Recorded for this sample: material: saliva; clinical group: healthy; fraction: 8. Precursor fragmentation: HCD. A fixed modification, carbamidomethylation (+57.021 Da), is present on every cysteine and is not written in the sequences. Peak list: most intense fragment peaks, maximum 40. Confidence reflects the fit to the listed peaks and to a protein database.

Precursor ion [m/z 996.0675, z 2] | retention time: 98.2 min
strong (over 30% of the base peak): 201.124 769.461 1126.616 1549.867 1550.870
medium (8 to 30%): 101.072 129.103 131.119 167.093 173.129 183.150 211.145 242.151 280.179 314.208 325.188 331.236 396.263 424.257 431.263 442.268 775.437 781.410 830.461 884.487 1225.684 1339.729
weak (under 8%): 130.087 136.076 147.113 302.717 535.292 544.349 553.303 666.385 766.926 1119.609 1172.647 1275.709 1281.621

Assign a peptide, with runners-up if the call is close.
SLLQPLNVEIDPQIGQVK [confident, 99%]

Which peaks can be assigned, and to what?
immonium Q (101.072), y1-H2O (129.103), y1-NH3 (130.087), y1 (147.113), a2 (173.129), internal-PL-CO (183.150), b2 (201.124), internal-PL (211.145), internal-LQ (242.151), b3 (314.208), internal-PLN (325.188), b4-H2O (424.257), y4 (431.263), b4 (442.268), y5 (544.349), internal-PLNVE (553.303), internal-PLNVEI (666.385), y14-NH3 2+ (766.926), y7 (769.461), y14 2+ (775.437), y15-H2O 2+ (830.461), y8 (884.487), y10 (1126.616), y11 (1225.684), y12 (1339.729), y14 (1549.867), y14 iso1 (1550.870)

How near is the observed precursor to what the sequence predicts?
Compared with the calculated m/z (996.0622), the error amounts to +5.3 ppm.

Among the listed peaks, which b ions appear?
b2, b3 and b4.